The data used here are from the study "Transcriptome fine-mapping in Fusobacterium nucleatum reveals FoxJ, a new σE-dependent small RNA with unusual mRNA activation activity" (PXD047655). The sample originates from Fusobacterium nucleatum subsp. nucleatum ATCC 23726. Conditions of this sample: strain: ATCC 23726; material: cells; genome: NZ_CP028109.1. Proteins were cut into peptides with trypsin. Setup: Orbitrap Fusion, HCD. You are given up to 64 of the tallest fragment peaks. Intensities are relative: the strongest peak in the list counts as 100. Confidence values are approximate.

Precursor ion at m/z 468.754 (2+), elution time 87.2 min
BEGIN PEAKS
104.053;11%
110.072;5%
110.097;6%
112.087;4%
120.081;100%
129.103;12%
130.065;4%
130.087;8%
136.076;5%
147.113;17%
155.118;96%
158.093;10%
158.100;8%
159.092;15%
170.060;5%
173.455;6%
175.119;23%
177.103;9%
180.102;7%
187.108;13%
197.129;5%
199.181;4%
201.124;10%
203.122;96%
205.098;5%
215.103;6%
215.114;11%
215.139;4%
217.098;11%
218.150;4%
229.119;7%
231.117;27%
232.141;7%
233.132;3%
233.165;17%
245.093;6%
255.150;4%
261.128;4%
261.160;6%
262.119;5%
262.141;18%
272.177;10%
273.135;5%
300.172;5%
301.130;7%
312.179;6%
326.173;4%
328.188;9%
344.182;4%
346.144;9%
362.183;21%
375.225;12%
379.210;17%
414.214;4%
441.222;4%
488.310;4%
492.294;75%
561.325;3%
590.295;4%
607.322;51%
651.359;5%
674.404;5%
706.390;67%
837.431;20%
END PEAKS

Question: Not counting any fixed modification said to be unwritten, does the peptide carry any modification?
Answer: Modifications to report: none.

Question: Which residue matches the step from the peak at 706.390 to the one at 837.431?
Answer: Delta = 131.041; match: methionine (M) (residue mass 131.040).

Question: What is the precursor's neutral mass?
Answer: In daltons, 935.493, from (m/z − 1.00728) × 2.

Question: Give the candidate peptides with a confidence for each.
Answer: VMVDIFGR
Certainty: confident
Other possibilities: none in contention

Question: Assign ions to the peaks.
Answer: 104.05 = M immonium, 112.09 = R-NH3 immonium, 120.08 = F immonium, 158.09 = y1-NH3, 175.12 = y1, 177.10 = internal FG-CO, 187.11 = internal VD-CO, 201.12 = internal DI-CO, 203.12 = a2, 205.10 = internal FG, 215.10 = internal VD, 215.11 = y2-NH3, 229.12 = internal DI, 231.12 = b2, 232.14 = y2, 233.17 = internal IF-CO, 261.16 = internal IF, 312.18 = b3-H2O, 328.19 = internal VDI, 346.14 = internal MVD, 362.18 = y3-NH3, 379.21 = y3, 492.29 = y4, 590.30 = y5-NH3, 607.32 = y5, 706.39 = y6, 837.43 = y7

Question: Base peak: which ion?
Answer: The ion at m/z 120.081 is F immonium, corresponding to the immonium ion of phenylalanine.

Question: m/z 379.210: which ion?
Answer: m/z 379.210 is y3: the last 3 residues (FGR), charge 1+.

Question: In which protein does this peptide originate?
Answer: Transcription termination/antitermination protein NusG (nusG, D5RF69), residues 172 to 179.